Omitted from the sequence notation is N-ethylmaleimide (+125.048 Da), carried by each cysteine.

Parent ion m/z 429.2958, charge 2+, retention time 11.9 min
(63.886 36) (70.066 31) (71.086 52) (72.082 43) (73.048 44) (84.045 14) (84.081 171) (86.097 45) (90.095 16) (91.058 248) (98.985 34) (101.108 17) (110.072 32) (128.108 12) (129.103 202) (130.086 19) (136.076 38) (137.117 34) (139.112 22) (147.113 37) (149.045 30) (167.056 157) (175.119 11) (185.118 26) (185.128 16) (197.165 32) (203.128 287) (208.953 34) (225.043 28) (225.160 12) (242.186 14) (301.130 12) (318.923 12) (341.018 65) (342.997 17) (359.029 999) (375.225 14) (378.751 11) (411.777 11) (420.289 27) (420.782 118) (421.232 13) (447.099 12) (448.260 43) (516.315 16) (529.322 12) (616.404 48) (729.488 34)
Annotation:
147.11 → y(1)
375.23 → y(3)
616.40 → y(5)
729.49 → y(6)
242.19 → b(2)
129.10 → y(1)-H2O
130.09 → y(1)-NH3
225.16 → b(2)-NH3
101.11 → a(1)
420.29 → prec-H2O++
420.78 → prec-NH3++
72.08 → V immonium
84.05 → E-H2O immonium
84.08 → K-NH3 immonium
86.10 → L/I immonium
Peptide call: KILKVEK, probability 90%
Mods: none
Elemental formula: C40H76N10O10
Theoretical neutral mass: 856.5746 Da
Error: +2.9 ppm
Cleavages seen: 4 of 6
Observed mass: 856.577 Da

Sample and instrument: Source organism: Drosophila melanogaster. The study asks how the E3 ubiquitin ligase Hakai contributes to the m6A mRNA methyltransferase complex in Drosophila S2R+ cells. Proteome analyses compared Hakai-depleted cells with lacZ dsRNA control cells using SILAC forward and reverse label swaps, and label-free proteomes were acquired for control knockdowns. Protease used: trypsin. The mass spectrometer used was Q Exactive Plus, with HCD as the fragmentation method.